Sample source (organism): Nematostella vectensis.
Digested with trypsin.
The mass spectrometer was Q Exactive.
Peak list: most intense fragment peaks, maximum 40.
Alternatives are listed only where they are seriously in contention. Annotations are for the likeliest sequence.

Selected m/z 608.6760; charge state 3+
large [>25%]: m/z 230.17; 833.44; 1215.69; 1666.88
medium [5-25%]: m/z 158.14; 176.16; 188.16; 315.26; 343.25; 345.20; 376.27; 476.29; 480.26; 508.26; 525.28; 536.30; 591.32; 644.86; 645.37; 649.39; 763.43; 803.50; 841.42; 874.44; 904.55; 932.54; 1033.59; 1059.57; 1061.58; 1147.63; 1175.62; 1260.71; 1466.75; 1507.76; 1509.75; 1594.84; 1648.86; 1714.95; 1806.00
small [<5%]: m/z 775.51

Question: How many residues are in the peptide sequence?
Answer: Its length is 9 residues.

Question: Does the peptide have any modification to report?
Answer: Yes. On the peptide: a TMT 6/10/11-plex tag on the N-terminus, a TMT 6/10/11-plex tag on K2, carbamidomethylation on C8 and a TMT 6/10/11-plex tag on K9.

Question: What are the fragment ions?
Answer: 376.27 is y1 +K(tmt); 536.30 is y2 +C(cam); 649.39 is y3 +L; 763.43 is y4 +N; 803.50 is b3 +(tmt)-SK(tmt)E; 932.54 is b4 +E; 1061.58 is b5 +E; 1175.62 is b6 +N; 644.86 is b7^2 +L; 775.51 is a3; 904.55 is a4; 1033.59 is a5; 1147.63 is a6; 230.17 is whole tag

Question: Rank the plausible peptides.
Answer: (tmt)-SK(tmt)EEENLC(cam)K(tmt)
Match confidence: very high, 99%
Other contenders: nothing close

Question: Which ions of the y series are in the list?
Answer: y1, y2, y3 and y4.

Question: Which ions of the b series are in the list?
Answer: b3, b4, b5, b6 and b7.